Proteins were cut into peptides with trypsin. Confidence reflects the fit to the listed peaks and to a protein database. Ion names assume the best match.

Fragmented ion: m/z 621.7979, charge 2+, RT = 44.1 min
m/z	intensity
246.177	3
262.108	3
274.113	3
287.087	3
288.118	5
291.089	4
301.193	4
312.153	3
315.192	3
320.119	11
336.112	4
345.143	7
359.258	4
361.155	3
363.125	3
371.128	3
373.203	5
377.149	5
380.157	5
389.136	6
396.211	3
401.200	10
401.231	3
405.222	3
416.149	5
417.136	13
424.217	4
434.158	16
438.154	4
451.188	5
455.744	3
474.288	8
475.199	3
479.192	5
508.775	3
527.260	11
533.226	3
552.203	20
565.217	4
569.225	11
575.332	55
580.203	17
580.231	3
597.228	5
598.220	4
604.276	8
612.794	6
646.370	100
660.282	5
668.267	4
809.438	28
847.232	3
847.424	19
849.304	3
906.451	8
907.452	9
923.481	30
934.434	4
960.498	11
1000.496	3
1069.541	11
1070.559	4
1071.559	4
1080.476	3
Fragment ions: 246.177 = y2; 359.258 = y3; 474.288 = y4; 575.332 = y5; 646.370 = y6; 809.438 = y7; 405.222 = y7^2; 923.481 = y8; 1070.559 = y9; 320.119 = b3; 434.158 = b4; 597.228 = b5; 668.267 = b6; 396.211 = y7-H2O^2; 906.451 = y8-NH3; 527.260 = y9-NH3^2; 416.149 = b4-H2O; 417.136 = b4-NH3; 580.203 = b5-NH3; 612.794 = precursor-H2O^2; 288.118 = int. ATD; 401.200 = int. ATDL; 907.452 = y8-NH3 isotope; 1071.559 = y9 isotope
Possible identities:
  GDFNYATDLVK (prob. 0.99)
Modified residues: none | Molecular formula: C56H83N13O19 | Calculated monoisotopic mass: 1241.5928 Da | Precursor error: -9.3 ppm | Matched intensity: 64% | Bonds covered: 8 of 10 | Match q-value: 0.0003 | Specificity: one end was not made by the enzyme